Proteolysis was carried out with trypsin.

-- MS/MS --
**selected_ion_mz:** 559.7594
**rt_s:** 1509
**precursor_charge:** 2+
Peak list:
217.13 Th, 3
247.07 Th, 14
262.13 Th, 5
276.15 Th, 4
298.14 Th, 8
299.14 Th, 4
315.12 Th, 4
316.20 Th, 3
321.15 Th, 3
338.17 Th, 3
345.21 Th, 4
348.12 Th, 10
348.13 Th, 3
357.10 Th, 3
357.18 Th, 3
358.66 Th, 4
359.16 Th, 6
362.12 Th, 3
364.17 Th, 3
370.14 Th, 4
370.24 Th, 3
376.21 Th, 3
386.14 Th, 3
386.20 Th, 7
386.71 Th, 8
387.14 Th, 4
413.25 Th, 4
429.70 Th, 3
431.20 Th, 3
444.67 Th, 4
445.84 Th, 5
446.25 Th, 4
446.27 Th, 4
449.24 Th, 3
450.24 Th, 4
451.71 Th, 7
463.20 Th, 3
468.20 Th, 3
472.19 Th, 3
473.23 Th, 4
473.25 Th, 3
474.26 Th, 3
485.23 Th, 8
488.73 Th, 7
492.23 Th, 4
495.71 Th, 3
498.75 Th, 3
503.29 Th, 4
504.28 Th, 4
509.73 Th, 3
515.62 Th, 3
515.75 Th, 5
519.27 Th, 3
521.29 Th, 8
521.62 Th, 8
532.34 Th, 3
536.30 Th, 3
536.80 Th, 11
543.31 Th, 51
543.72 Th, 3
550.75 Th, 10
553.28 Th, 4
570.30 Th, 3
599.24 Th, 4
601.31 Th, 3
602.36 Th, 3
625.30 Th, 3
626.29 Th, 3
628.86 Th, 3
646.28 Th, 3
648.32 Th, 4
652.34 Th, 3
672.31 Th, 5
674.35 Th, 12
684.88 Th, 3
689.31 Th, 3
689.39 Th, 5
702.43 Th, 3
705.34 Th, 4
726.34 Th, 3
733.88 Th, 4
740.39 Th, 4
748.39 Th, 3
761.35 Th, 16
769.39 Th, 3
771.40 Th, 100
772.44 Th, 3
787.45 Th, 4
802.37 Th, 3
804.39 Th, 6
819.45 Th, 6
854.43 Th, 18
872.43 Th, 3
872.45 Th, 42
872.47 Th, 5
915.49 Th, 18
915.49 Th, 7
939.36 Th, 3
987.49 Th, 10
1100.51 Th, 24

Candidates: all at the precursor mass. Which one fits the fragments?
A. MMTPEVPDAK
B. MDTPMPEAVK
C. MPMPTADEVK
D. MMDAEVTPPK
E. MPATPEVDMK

Select B (MDTPMPEAVK). b and y ions matched in the spectrum: 1 for A, 8 for B, 1 for C, 1 for D and 2 for E.

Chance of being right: 0.99
Fragment assignments:
771.40,y7
543.31,y5
872.45,y8
854.43,y8-H2O
674.35,y6
987.49,y9
348.12,b3
550.75,precursor-H2O++
298.14,int(PEA)
485.23,y9-H2O++
386.20,y7++
446.27,y4